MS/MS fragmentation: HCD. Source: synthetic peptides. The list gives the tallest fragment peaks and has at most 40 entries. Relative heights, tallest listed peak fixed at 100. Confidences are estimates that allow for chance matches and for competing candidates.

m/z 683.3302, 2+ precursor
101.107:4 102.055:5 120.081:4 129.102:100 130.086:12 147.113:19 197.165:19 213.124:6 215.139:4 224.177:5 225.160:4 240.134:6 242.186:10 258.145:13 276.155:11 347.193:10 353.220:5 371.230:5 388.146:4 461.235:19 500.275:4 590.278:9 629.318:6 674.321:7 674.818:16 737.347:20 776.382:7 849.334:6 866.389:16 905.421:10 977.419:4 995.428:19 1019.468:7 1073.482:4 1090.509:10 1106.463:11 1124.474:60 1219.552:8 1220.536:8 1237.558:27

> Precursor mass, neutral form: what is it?
A neutral mass of 1364.646 Da follows from (m/z − 1.00728) × 2.

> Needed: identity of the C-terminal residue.
Lysine [K].

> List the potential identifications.
KIEEEFENAEK
How sure: near certain
Could also be: none

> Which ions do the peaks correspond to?
y1 at 147.11, y2 at 276.16, y3 at 347.19, y4 at 461.24, y5 at 590.28, y6 at 737.35, y7 at 866.39, y8 at 995.43, y9 at 1124.47, y10 at 1237.56, b2 at 242.19, b3 at 371.23, b4 at 500.28, b5 at 629.32, b6 at 776.38, b7 at 905.42, b8 at 1019.47, b9 at 1090.51, b10 at 1219.55, y1-18 at 129.10, y1-17 at 130.09, y2-18 at 258.15, y8-18 at 977.42, y9-18 at 1106.46, y10-17 at 1220.54, b2-18 at 224.18, b2-17 at 225.16, b3-18 at 353.22, b9-17 at 1073.48, a1 at 101.11, p-18^2 at 674.32, p-17^2 at 674.82, E immonium at 102.06, F immonium at 120.08

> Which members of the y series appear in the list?
y1, y2, y3, y4, y5, y6, y7, y8, y9 and y10.

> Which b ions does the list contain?
b2, b3, b4, b5, b6, b7, b8, b9 and b10.

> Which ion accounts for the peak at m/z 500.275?
m/z: 500.275 | Ion: b4 | Description: the first 4 residues (KIEE), charge 1+

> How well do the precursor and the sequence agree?
With a calculated m/z of 683.3303, the error comes to -0.1 ppm.